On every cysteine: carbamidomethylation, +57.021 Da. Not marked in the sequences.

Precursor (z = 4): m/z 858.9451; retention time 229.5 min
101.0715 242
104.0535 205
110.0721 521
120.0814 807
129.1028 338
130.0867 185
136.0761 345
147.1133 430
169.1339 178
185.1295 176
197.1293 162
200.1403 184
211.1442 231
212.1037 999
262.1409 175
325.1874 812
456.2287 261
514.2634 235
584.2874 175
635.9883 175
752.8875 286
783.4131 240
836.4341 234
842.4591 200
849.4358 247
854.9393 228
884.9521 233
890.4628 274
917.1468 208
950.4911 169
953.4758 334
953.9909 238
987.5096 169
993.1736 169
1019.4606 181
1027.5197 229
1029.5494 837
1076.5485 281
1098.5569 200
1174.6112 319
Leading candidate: PNLMQTLEGTPVFVHAGPFANIAHGNSSVLADK, probability 0.90
Modifications: none; Monoisotopic mass: 3431.7296 Da; Stretches of unproven order: P1-N2, T6-T10, P11-V12, F13-V14, G17-I22, G25-A31
Identified fragments:
147.1133,y1
262.1409,y2
890.4628,y9
1027.5197,y10
514.2634,y10²⁺
1098.5569,y11
849.4358,y17²⁺
884.9521,y18²⁺
953.4758,y19²⁺
635.9883,y19³⁺
1076.5485,y21²⁺
1174.6112,y23²⁺
783.4131,y23³⁺
950.4911,y28³⁺
993.1736,y29³⁺
212.1037,b2
325.1874,b3
456.2287,b4
584.2874,b5
129.1028,y1-H2O
130.0867,y1-NH3
169.1339,PV-CO internal
185.1295,IA internal
197.1293,PV internal
101.0715,Imm-Q
104.0535,Imm-M
110.0721,Imm-H
120.0814,Imm-F

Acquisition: Source organism: Homo sapiens. Conditions of this sample: material: cell line; strain: IGROV1. Digestion protease: trypsin. Tandem mass spectra were obtained by HCD.